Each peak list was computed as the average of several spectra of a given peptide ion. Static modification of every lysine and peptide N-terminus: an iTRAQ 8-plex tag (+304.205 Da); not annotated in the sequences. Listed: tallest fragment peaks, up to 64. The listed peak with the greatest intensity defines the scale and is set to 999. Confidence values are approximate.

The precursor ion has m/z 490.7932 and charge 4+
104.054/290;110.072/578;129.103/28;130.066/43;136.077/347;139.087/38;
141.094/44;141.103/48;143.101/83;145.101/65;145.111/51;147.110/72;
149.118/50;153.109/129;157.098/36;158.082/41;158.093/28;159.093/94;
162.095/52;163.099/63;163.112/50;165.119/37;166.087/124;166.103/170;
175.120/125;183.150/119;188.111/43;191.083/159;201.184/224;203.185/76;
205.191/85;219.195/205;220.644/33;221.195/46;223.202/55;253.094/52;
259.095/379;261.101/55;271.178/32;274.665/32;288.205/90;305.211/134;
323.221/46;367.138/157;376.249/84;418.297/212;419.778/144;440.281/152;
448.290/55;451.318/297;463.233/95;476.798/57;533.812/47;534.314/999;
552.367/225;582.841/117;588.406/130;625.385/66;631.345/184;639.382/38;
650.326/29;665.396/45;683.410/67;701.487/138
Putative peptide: IIGIHGGDPLMTK
Conf.: very high, 99%
Chemical formula: C74[13C]14H150N22[15N]2O23S | Matched intensity: 47% | Bonds covered: 11 of 12
Assignments: 104.054 immonium M, 110.072 immonium H, 305.211 intact tag, 367.138 int HGGD, 418.297 b(1), 419.778 b(5)++, 448.290 b(6)++, 451.318 y(1), 476.798 b(7)++, 534.314 b(8)++, 552.367 y(2), 582.841 b(9)++, 588.406 b(3), 639.382 b(10)++, 665.396 y(3)-H2O, 683.410 y(3), 701.487 b(4)

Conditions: The sample comes from Escherichia coli. MS/MS fragmentation: HCD.